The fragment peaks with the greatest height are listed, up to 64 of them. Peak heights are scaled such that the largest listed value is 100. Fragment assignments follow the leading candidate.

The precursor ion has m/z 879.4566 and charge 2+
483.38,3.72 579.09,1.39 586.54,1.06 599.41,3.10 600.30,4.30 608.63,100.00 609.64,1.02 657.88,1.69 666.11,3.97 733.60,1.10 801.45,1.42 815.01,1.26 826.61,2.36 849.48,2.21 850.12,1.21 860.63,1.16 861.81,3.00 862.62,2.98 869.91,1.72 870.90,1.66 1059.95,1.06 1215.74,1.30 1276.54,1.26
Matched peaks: y5 (483.38), y11 2+ (608.63), y12 2+ +D (666.11), y8-NH3 (826.61)
Peptide call: INAEDPFKGFRPGPGR, 0.60; other, 0.40

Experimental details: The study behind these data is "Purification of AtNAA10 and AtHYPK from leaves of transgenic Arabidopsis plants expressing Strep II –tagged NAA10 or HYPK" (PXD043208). The sample analysed here came from Arabidopsis thaliana. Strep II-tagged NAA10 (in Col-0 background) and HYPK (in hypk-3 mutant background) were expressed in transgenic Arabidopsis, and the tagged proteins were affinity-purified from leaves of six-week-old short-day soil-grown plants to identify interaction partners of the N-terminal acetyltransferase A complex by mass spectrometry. Sample conditions: material: leaf; time: 6 weeks after germination; medium: soil, short-day; extract: Strep-Tactin XT affinity pull-down eluate. Digestion: trypsin. Acquired on Q Exactive HF with CID. Fragment m/z values are accurate only to about 0.5.